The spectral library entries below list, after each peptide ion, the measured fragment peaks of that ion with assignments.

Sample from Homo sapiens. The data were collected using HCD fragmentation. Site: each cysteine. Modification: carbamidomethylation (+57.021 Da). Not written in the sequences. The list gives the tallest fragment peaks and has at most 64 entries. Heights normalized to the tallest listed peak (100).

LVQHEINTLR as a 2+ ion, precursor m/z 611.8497
110.072 20 imm(H)
120.081 69
129.102 24
136.076 72
147.113 6
175.119 31 y1
185.128 6
185.165 48 a2
187.108 5
213.159 19 b2
217.134 13
221.103 14
228.134 5 internal VQ
234.144 9
245.129 18
248.114 6
249.099 21 internal HE-H2O
267.107 5 internal HE
283.144 75
288.203 29 y2
311.138 17
316.166 27
329.145 5
341.217 5 b3
343.144 6
344.145 16
355.070 17
378.141 12
380.160 11
382.175 13
397.207 17
398.170 5
401.256 5
441.744 67 y7++
450.285 6 a4
478.277 6 b4
488.256 12
496.768 81 y8-H2O++
497.261 73 y8-NH3++
503.297 29 y4
503.370 4
505.773 11 y8++
512.235 16
516.313 4
537.788 5
554.334 14
555.307 21 y9++
583.319 10
607.320 12 b5
616.379 49 y5
678.306 4
725.346 24
727.411 6 y6-H2O
745.421 92 y6
765.427 6
824.417 15
865.452 4 y7-NH3
882.479 100 y7
911.447 77
937.476 17
992.534 13 y8-H2O
993.515 21 y8-NH3
1010.539 65 y8
1074.516 4
Probability: 0.99

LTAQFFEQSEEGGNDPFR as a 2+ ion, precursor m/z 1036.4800
113.811 3
120.081 5 imm(F)
134.172 3
151.845 4
175.121 5 y1
187.144 6 a2
197.131 10 b2-H2O
200.104 11 internal AQ
215.141 11 b2
217.907 4
224.083 5
255.022 5
268.168 12 b3-H2O
276.136 7 internal QF
294.953 11
301.153 11 internal TAQ
303.208 7
312.135 4
313.027 5
315.043 5
387.394 5
406.190 7
406.239 7
414.241 10 b4
417.969 4
419.242 100 y3
437.300 5
540.770 5
598.801 6
624.813 7
625.320 7
627.831 29
705.333 6 y6
762.355 41 y7
884.897 7 y15-H2O++
891.396 17 y8
1020.446 19 y9
1107.489 46 y10
1108.477 24
1188.698 10
1210.698 8
1211.677 10
1235.535 32 y11
1329.559 7
1364.580 55 y12
1491.485 6
1511.643 47 y13
1588.028 8
1658.727 30 y14
1957.941 9
Probability: 0.99